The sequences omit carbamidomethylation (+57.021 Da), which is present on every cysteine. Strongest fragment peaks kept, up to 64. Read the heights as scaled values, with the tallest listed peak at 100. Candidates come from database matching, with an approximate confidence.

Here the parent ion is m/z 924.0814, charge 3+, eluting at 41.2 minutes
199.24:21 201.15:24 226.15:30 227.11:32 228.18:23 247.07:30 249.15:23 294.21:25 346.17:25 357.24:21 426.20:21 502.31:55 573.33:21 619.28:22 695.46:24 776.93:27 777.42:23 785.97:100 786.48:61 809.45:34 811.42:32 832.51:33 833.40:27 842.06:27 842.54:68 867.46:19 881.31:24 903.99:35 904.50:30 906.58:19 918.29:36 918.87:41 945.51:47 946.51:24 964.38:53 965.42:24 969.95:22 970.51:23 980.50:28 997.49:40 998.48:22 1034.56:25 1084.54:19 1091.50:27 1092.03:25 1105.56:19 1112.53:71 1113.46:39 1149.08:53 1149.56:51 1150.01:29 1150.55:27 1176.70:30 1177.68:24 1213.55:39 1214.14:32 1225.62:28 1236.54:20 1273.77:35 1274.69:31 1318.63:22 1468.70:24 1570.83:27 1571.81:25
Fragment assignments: 294.21 y2; 811.42 y6; 997.49 y8; 1112.53 y9; 1225.62 y10; 1468.70 y12; 903.99 y15^2+; 969.95 y16^2+; 1091.50 y18^2+; 1149.08 y19^2+; 1213.55 y20^2+; 809.45 y20^3+; 842.54 y21^3+; 247.07 b2; 346.17 b3; 964.38 b8; 980.50 b17^2+ or y8-17; 918.29 precursor-18^3+; 965.42 b8 isotope; 998.48 y8 isotope; 1113.46 y9 isotope
Suggested sequence: MDVKDDEMPKLDQLDADMQEEFK
Certainty: 0.99
Chemical formula: C116H184N28O44S3
Theoretical neutral mass: 2769.2183 Da
Mass error: +1.5 ppm
Bond coverage: 12 of 22
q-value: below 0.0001
From protein: A-type ATP synthase subunit A (atpA, A9A2R0)
Protein positions: 561-583
Organism: Nitrosopumilus maritimus
Observed mass: 2769.222 Da

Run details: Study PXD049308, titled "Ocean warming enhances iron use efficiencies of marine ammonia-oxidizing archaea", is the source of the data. The analysed material came from Nitrosopumilus maritimus SCM1. Experimental condition: strain: SCM1; material: whole cells; medium: trace metal clean medium with 1 mM ammonia. The enzyme used for digestion was trypsin. Note that the instrument was Orbitrap Fusion. Low-resolution MS/MS; allow 0.5 m/z on fragment masses.